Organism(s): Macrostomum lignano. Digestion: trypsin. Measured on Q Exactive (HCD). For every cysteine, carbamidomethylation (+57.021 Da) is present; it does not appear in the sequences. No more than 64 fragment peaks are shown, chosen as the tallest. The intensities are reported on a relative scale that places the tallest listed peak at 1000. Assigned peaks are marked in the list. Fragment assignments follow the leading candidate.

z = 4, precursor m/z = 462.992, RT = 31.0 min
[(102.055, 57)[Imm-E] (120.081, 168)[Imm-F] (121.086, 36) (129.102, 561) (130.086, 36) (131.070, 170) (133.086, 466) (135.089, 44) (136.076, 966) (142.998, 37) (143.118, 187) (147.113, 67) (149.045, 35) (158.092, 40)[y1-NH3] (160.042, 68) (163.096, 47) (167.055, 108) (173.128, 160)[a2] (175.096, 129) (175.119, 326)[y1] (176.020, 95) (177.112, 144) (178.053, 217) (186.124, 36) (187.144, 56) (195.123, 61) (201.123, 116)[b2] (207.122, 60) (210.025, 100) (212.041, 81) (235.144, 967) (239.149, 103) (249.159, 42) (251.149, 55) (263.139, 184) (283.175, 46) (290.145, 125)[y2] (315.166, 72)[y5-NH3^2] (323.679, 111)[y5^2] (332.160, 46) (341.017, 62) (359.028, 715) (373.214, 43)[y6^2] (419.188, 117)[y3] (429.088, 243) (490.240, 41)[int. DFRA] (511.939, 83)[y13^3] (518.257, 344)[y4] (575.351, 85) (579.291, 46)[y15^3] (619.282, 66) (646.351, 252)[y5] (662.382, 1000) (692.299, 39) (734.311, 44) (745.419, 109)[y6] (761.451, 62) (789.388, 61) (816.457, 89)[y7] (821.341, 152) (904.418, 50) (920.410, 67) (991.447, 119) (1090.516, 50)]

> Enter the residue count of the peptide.
The peptide is 16 residues long.

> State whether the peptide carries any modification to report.
No, nothing to report.

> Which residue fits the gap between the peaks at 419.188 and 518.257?
The step is 99.069; valine (V) has residue mass 99.068 and matches it.

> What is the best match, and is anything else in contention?
LSDFRADEVAVKVEDR, probability 99%

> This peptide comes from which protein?
SHSP domain-containing protein (BOX15_Mlig011207g2, A0A267EKQ7), residues 64 to 79; it is shared, with other genes numbering 1.

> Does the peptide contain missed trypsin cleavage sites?
2 missed: after R5 and K12.

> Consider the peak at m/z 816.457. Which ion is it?
It is y7 at m/z 816.457: the last 7 residues (AVKVEDR), charge 1+.